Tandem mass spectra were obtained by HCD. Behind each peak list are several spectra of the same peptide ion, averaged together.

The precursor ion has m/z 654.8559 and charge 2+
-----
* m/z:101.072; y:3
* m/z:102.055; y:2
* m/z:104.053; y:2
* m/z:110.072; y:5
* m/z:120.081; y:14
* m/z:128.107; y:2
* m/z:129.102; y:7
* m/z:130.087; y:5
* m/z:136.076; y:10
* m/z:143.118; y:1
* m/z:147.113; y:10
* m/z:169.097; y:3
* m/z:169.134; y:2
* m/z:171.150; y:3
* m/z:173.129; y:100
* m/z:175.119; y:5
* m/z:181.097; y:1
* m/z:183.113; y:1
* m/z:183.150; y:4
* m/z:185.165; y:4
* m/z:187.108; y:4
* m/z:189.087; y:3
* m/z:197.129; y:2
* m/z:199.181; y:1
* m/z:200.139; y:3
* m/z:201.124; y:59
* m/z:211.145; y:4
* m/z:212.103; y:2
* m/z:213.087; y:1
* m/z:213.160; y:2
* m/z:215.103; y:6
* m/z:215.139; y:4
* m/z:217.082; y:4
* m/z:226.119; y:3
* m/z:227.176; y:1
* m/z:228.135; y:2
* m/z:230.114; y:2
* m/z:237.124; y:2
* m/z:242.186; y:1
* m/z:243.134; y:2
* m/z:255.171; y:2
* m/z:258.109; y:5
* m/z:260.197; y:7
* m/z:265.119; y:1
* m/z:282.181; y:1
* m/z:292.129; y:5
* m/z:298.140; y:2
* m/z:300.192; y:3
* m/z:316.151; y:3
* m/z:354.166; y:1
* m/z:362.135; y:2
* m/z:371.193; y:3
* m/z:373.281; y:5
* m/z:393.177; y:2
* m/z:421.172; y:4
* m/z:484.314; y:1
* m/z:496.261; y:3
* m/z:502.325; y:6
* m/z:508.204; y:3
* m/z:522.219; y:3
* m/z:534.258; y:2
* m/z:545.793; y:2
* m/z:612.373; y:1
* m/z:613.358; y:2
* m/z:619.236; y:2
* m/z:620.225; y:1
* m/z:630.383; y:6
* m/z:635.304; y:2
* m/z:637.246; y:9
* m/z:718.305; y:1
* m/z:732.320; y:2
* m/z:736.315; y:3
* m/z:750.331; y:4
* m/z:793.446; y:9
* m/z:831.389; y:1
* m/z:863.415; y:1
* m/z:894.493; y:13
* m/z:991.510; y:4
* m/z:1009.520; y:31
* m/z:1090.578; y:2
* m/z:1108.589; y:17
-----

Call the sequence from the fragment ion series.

At charge 2+, a precursor m/z of 654.8559 gives a neutral mass of 1307.697 Da.

y ions: C-terminus first, starting mass water plus a proton (19.018):
y1 147.113: +128.095 = K
y2 260.197: +113.084 = L/I
y3 373.281: +113.084 = L/I
y4 502.325: +129.044 = E
y5 630.383: +128.058 = Q
y6 793.446: +163.063 = Y
y7 894.493: +101.047 = T
y8 1009.520: +115.027 = D
y9 1108.589: +99.069 = V
Final y -> MH+: 200.12 = a mass that would fit L/I + S, or T + V

Stepping through the b ions from the N-terminus, beginning from a proton (1.007):
b2 201.124: +200.117 = a mass that would fit L/I + S, or T + V
b3 300.192: +99.068 = V

Putting the steps together: <gap 200.117>VDTYQELLK. This is not a full sequence. Mass does not tell L from I, so L stands for either.

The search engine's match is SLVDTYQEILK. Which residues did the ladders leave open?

200.117: SL, 200.116 by calculation
Total: 1307.697 Da calculated, 1307.697 Da from the precursor.

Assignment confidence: firm
Assigned peaks: 101.072 imm(Q) | 102.055 imm(E) | 129.102 y1-18 | 130.087 y1-17 | 136.076 imm(Y) | 147.113 y1 | 173.129 a2 | 183.113 b2-18 | 185.165 int. LV-28 | 187.108 int. VD-28 | 189.087 int. DT-28 | 199.181 int. IL-28 | 201.124 b2 | 213.160 int. LV | 215.103 int. VD | 215.139 int. EI-28 | 217.082 int. DT | 227.176 int. IL | 230.114 int. QE-28 | 237.124 int. TY-28 | 242.186 y2-18 | 243.134 int. EI | 258.109 int. QE | 260.197 y2 | 265.119 int. TY | 282.181 b3-18 | 292.129 int. YQ | 298.140 int. VDT-18 | 300.192 b3 | 316.151 int. VDT | 371.193 int. QEI | 373.281 y3 | 393.177 int. TYQ | 421.172 int. YQE | 484.314 y4-18 | 496.261 y8-18^2+ | 502.325 y4 | 508.204 int. DTYQ | 522.219 int. TYQE | 534.258 int. YQEI | 545.793 y9-18^2+ | 612.373 y5-18 | 613.358 y5-17 | 630.383 y5 | 793.446 y6 | 894.493 y7 | 991.510 y8-18 | 1009.520 y8 | 1090.578 y9-18 | 1108.589 y9